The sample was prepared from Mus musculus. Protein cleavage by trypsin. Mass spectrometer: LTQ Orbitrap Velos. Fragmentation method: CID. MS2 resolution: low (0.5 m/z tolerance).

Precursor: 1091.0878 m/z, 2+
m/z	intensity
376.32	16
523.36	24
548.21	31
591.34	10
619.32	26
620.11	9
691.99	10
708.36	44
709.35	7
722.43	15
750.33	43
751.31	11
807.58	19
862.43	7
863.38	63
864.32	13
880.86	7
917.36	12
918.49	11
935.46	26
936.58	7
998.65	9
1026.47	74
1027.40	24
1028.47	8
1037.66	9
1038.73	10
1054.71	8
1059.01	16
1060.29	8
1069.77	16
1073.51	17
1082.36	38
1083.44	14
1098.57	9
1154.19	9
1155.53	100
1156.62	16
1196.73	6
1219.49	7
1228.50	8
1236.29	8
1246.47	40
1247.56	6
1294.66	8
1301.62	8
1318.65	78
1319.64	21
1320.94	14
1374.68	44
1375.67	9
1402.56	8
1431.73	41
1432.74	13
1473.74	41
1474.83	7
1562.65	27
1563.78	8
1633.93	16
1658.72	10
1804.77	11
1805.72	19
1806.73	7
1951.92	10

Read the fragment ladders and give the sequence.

Precursor at m/z 1091.0878 and 2+, hence neutral mass 2180.161 Da.

y series, read from the C-terminus, beginning at water plus a proton (19.018):
y1 376.32: +357.30 = K(+229.16)
y2 523.36: +147.04 = F
y4 708.36: +185.00 = possibly A + N, or G + Q (order not shown)
y5 807.58: +99.22 = V
y6 935.46: +127.88 = Q
y7 1098.57: +163.11 = Y
y8 1155.53: +56.96 = G
y9 1318.65: +163.12 = Y
y10 1431.73: +113.08 = L/I
y11 1562.65: +130.92 = M
y12 1633.93: +71.28 = A
y14 1804.77: +170.84 = possibly G + N (order not shown)
Subtract the last y ion from the whole peptide (MH+): 376.40 = F with the terminal +229.16

b ions read from the N-terminal end; the starting point is a proton (1.007):
b(n) 548.21: +547.20 = residues not identified by this step
b(n) 619.32: +71.11 = A
b(n) 750.33: +131.01 = M
b(n) 863.38: +113.05 = L/I
b(n) 1026.47: +163.09 = Y
b(n) 1246.47: +220.00 = possibly G + Y (order not shown)
b(n) 1374.68: +128.21 = Q
b(n) 1473.74: +99.06 = V
b(n) 1658.72: +184.98 = possibly A + N, or G + Q (order not shown)
b(n) 1805.72: +147.00 = F
MH+ - H2O - last b ion: 357.44 = K(+229.16)

Together the steps give (tmt)-F<170.84>AMLYGYQV<184.98>FK(tmt), with each open stretch written as its mass. L stands for leucine or isoleucine, which have the same mass.

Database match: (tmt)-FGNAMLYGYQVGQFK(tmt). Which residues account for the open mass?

Gap 170.84 -> GN (171.064)
Gap 184.98 -> GQ (185.080)
Whole peptide: calculated 2180.149 Da, measured 2180.161.

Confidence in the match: 99%
Explained peaks: 376.32 = y1 | 523.36 = y2 | 708.36 = y4 | 807.58 = y5 | 935.46 = y6 | 1098.57 = y7 | 1155.53 = y8 | 1318.65 = y9 | 1431.73 = y10 | 1562.65 = y11 | 1633.93 = y12 | 1804.77 = y14 | 548.21 = b3 | 619.32 = b4 | 750.33 = b5 | 863.38 = b6 | 1026.47 = b7 | 1246.47 = b9 | 1374.68 = b10 | 1473.74 = b11 | 1658.72 = b13 | 1805.72 = b14 | 1301.62 = y9-NH3 | 1228.50 = b9-H2O | 591.34 = a4 | 722.43 = a5 | 1082.36 = precursor-H2O++ | 709.35 = y4 isotope | 751.31 = b5 isotope | 864.32 = b6 isotope | 936.58 = y6 isotope | 1027.40 = b7 isotope | 1156.62 = y8 isotope | 1247.56 = b9 isotope | 1319.64 = y9 isotope | 1375.67 = b10 isotope | 1432.74 = y10 isotope | 1474.83 = b11 isotope | 1563.78 = y11 isotope | 1806.73 = b14 isotope